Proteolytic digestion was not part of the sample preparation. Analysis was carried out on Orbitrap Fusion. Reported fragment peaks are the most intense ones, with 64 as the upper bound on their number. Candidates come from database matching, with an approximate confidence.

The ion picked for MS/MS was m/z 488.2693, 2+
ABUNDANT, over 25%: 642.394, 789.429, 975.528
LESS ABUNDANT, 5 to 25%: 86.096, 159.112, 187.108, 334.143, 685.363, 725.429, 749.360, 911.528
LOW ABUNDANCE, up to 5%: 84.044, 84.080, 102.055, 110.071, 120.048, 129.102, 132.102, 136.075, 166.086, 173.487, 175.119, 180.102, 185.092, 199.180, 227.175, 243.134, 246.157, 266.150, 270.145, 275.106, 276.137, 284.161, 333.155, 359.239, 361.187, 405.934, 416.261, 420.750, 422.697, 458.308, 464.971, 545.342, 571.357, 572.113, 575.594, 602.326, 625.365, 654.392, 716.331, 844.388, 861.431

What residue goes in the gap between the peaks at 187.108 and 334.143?
Difference 147.035, in line with methionine (M) with oxidation (residue mass 147.035).

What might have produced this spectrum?
SVM[Oxidation]PSVIRA
Certainty: 99%
Other possibilities: none

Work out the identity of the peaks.
imm(L/I) (86.096); a2 (159.112); internal PS (185.092); b2 (187.108); y2 (246.157); internal PSV-H2O (266.150); b3-CH4SO (270.145); internal PSV (284.161); b3 (334.143); y3 (359.239); y4 (458.308); y5 (545.342); y6-NH3 (625.365); y6 (642.394); y7-CH4SO (725.429); y7 (789.429); p (975.528)